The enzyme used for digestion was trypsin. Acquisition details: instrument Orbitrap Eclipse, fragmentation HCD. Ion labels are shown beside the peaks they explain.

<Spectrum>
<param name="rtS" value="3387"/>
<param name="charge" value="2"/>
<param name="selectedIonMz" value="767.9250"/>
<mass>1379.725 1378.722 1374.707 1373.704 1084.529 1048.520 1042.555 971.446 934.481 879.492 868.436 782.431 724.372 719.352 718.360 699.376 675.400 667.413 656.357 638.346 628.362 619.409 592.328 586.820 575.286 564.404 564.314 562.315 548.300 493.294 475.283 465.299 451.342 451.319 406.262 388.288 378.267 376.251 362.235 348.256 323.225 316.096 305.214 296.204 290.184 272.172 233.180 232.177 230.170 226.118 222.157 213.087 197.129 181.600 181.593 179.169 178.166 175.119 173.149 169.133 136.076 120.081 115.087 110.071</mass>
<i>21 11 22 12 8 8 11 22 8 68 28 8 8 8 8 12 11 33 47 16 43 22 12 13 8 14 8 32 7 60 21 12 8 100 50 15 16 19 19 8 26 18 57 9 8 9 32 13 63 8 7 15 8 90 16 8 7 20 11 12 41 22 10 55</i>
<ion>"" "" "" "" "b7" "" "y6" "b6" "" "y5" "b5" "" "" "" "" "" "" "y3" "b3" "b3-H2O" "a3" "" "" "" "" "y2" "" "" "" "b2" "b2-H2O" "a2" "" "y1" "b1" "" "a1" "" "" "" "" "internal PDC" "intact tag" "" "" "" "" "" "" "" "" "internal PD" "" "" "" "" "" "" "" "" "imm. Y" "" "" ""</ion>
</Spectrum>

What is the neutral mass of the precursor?
Take the m/z, subtract 1.00728, multiply what remains by 2, and you get 1533.835 Da.

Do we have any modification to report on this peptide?
Yes, as follows: a TMTpro tag on the N-terminus and a TMTpro tag on K8.

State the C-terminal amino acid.
It is lysine (K).

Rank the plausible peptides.
(+304.21)-TSYPDCIK(+304.21) (confidence 0.99)

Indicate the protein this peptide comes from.
Serotransferrin (Tf, Q921I1), residues 62 to 69; number of other genes with the same peptide: 1.